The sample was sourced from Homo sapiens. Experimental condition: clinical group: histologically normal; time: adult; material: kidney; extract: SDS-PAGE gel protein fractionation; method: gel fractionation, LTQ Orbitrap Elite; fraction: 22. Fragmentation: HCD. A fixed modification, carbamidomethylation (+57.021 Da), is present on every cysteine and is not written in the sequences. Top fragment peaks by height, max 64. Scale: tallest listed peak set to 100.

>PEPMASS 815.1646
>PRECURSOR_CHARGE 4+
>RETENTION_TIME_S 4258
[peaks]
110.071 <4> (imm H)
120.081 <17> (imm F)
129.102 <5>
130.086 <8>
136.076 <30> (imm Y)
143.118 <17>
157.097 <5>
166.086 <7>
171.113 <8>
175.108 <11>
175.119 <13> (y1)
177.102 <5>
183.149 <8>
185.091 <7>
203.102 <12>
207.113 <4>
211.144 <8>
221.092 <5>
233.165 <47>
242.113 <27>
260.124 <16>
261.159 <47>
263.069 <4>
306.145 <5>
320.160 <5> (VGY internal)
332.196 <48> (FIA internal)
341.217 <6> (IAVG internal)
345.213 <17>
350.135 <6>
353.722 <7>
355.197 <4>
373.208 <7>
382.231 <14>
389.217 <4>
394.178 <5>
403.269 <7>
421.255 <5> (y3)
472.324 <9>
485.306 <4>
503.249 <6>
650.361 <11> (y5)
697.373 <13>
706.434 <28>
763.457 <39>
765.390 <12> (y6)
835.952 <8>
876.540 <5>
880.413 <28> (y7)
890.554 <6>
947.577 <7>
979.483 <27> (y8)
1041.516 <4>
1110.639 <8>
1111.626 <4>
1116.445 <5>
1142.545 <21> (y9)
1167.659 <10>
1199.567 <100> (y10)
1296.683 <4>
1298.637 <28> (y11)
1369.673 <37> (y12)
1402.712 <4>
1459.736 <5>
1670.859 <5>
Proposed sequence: [Carbamyl]-FYTAVSRPSRGEPHFIAVGYVDDTQFVR
Assignment confidence: strong
PTMs: carbamylation on the N-terminus | Elemental formula: C148H217N41O43 | Precursor error: +7.3 ppm | Explained intensity: 44%